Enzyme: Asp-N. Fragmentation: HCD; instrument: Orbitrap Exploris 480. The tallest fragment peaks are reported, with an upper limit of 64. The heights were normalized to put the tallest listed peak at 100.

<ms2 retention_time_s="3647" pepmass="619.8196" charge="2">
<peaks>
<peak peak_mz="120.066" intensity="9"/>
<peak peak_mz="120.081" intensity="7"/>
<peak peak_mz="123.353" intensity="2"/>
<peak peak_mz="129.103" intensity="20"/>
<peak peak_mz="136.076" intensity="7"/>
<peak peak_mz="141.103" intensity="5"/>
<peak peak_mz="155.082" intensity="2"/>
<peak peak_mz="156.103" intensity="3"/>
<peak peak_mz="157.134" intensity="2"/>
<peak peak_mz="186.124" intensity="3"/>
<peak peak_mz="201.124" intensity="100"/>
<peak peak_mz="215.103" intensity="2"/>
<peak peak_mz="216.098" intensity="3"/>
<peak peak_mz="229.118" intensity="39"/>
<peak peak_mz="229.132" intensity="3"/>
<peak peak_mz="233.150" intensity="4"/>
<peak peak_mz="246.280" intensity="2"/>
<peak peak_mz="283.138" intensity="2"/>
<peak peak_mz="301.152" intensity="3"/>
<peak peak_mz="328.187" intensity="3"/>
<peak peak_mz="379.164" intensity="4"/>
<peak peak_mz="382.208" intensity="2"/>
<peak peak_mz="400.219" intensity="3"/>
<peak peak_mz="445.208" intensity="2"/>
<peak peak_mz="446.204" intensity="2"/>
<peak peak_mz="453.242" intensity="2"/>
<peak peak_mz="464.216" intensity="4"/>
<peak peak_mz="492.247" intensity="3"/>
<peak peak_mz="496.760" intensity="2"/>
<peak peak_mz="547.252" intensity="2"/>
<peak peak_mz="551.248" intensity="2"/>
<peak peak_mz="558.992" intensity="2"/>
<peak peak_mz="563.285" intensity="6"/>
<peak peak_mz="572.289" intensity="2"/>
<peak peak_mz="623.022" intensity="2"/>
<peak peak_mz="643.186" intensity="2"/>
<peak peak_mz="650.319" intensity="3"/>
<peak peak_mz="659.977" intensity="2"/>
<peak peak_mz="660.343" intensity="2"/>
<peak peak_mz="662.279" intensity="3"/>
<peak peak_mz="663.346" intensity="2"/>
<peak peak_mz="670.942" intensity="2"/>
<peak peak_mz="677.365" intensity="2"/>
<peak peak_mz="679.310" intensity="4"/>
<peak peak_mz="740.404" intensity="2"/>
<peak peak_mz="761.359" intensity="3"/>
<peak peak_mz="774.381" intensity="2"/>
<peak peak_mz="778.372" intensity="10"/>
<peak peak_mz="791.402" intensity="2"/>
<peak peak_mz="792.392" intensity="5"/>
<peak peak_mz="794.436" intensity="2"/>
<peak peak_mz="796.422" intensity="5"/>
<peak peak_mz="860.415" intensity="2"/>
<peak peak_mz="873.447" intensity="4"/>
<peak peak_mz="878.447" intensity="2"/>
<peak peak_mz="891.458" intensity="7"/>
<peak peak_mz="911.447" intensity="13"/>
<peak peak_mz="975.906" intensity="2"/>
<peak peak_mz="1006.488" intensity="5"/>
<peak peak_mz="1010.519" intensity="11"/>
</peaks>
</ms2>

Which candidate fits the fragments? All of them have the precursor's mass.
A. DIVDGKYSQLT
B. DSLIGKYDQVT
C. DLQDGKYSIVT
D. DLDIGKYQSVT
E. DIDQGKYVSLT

Candidate A, DIVDGKYSQLT. The matched b and y ions number 9 for A, 1 for B, 3 for C, 3 for D and 5 for E.

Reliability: 99%
Assignments: 120.07 y1, 136.08 imm Y, 186.12 int GK, 201.12 a2, 215.10 int VD, 216.10 int SQ, 229.12 b2, 233.15 y2, 301.15 int DGK, 328.19 b3, 379.16 int YSQ, 400.22 int VDGK, 464.22 int DGKY, 492.25 int YSQL, 496.76 y9-H2O++, 791.40 b7, 796.42 y7, 860.42 b8-H2O, 911.45 y8, 1006.49 b9, 1010.52 y9